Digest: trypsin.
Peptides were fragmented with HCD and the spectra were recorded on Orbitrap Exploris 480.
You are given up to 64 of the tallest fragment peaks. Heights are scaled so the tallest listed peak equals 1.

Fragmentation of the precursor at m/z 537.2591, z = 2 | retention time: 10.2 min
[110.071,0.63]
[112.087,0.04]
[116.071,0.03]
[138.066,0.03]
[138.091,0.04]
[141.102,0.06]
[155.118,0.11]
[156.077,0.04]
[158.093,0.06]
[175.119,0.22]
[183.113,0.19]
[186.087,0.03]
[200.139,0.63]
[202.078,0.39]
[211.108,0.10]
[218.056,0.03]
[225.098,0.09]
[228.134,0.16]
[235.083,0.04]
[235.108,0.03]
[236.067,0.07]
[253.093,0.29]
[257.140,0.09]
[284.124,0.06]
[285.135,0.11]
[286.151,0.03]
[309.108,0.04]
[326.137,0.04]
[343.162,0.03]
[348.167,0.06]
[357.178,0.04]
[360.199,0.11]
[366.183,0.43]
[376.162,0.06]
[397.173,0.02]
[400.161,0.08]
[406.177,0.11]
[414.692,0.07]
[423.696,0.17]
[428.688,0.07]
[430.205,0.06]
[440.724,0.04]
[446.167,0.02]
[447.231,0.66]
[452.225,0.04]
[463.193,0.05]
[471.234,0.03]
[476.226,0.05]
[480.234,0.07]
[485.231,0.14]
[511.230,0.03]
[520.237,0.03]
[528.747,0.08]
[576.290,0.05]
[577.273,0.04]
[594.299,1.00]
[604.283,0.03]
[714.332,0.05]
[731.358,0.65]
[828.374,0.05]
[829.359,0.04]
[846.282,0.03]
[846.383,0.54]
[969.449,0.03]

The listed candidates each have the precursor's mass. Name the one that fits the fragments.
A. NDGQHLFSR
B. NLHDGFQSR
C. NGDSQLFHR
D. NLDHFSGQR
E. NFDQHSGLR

Best fit: D

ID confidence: near certain
Annotation: 110.071: Imm-H, 112.087: Imm-R-NH3, 158.093: y(1)-NH3, 175.119: y(1), 186.087: internal GQ, 200.139: a(2), 211.108: b(2)-NH3, 225.098: internal DH-CO, 228.134: b(2), 235.108: internal FS, 253.093: internal DH, 257.140: internal HF-CO, 285.135: internal HF, 286.151: y(2)-NH3, 326.137: b(3)-NH3, 343.162: b(3), 357.178: y(6)-H2O++, 360.199: y(3), 366.183: y(6)++, 400.161: internal DHF, 414.692: y(7)-H2O++, 423.696: y(7)++, 430.205: y(4)-NH3, 447.231: y(4), 463.193: b(4)-NH3, 471.234: y(8)-H2O++, 480.234: y(8)++, 528.747: precursor-NH3++, 576.290: y(5)-H2O, 577.273: y(5)-NH3, 594.299: y(5), 731.358: y(6), 828.374: y(7)-H2O, 829.359: y(7)-NH3, 846.383: y(7)